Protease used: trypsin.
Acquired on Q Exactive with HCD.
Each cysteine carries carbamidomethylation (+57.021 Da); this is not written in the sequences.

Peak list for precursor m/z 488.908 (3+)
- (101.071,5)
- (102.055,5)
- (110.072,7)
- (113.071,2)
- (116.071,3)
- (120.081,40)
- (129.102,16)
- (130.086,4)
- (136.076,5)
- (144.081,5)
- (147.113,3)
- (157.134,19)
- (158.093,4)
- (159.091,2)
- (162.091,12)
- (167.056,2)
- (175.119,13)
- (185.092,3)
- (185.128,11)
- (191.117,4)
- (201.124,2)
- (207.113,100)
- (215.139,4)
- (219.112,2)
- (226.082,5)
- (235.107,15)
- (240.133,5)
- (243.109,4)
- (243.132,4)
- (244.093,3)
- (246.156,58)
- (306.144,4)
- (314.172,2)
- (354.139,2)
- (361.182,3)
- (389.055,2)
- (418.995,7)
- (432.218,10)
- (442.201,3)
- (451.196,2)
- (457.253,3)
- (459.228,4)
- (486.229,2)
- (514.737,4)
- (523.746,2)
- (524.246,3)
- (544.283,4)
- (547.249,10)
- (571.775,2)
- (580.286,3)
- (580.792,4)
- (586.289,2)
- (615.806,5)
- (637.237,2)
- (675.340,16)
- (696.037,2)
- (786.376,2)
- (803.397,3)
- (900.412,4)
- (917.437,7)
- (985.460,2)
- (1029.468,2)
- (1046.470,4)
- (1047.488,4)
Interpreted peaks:
y1 +R	175.12
y2 +A	246.16
y3 +D	361.18
y4 +A	432.22
y5 +D	547.25
y6 +K	675.34
y7 +Q	803.40
y8 +N	917.44
y8++	459.23
y9++ +E	523.75
y10++ +L	580.29
y11++ +A	615.81
b2 +SF	235.11
b3 +A	306.14
y1-NH3	158.09
y7-NH3	786.38
y8-NH3	900.41
y9-NH3	1029.47
y9-H2O++	514.74
y10-NH3++	571.78
a2	207.11
int(AL-CO)	157.13
int(AL)	185.13
int(FA-CO)	191.12
int(LE-CO)	215.14
int(FA)	219.11
int(EN-H2O)	226.08
int(NQ)	243.11
int(LE)	243.13
int(EN)	244.09
int(ALE)	314.17
int(NQKD)	486.23
immonium Q	101.07
immonium E	102.06
immonium F	120.08
y9++ isotope	524.25
y10++ isotope	580.79
Best candidate: SFALENQKDADAR (confidence 0.99)
Explained intensity: 78%
Backbone bonds with an ion: 11 of 12
Measured neutral mass: 1463.702 Da
Residues the ladder does not order: S1-F2